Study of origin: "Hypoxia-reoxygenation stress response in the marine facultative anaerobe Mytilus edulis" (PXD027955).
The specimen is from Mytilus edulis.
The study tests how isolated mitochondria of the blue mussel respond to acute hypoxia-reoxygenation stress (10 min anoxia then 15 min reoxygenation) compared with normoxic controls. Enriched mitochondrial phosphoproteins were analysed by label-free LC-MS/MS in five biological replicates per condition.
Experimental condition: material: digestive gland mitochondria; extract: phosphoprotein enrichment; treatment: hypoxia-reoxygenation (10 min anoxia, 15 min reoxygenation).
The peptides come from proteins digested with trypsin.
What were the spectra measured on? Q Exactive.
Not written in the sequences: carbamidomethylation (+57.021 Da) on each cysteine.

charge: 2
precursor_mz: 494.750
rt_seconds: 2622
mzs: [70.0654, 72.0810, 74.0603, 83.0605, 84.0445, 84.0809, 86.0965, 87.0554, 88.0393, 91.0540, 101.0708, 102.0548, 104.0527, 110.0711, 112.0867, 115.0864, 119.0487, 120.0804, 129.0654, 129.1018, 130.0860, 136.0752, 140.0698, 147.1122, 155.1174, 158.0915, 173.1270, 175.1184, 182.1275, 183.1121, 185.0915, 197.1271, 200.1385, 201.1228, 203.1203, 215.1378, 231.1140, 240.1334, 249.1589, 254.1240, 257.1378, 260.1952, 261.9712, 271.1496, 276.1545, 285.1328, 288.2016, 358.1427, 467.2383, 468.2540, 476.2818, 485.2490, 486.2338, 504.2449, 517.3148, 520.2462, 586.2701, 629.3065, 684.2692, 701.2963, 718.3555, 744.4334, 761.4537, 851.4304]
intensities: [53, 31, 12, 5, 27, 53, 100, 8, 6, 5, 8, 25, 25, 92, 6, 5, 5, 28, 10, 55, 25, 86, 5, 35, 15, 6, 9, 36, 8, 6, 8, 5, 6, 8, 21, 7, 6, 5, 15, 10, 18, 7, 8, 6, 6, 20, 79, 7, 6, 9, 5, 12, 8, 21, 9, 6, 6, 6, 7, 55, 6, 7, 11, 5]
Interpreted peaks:
m/z 147.11: y1 +K
m/z 276.15: y2 +E
m/z 504.24: y4 +PM
m/z 851.43: y7 +FTV
m/z 285.13: b2 +HF
m/z 485.25: b4 +TV
m/z 129.10: y1-H2O
m/z 130.09: y1-NH3
m/z 467.24: b4-H2O
m/z 257.14: a2
m/z 486.23: parent-NH3++
m/z 358.14: internal PME
m/z 70.07: Imm-P
m/z 72.08: Imm-V
m/z 74.06: Imm-T
m/z 84.04: Imm-E-H2O
m/z 84.08: Imm-K-NH3
m/z 102.05: Imm-E
m/z 104.05: Imm-M
m/z 110.07: Imm-H
m/z 120.08: Imm-F
Peptide candidates:
1. HFTVPMEK 0.99
Modifications: none
Matched intensity: 47%
Protein: NADH dehydrogenase [ubiquinone] 1 beta subcomplex subunit 5, mitochondrial (MEDL_55364, A0A8S3UKI9)
Protein positions: 119-126
Measured neutral mass: 987.485 Da
Stretches of unproven order: T3-V4, P5-M6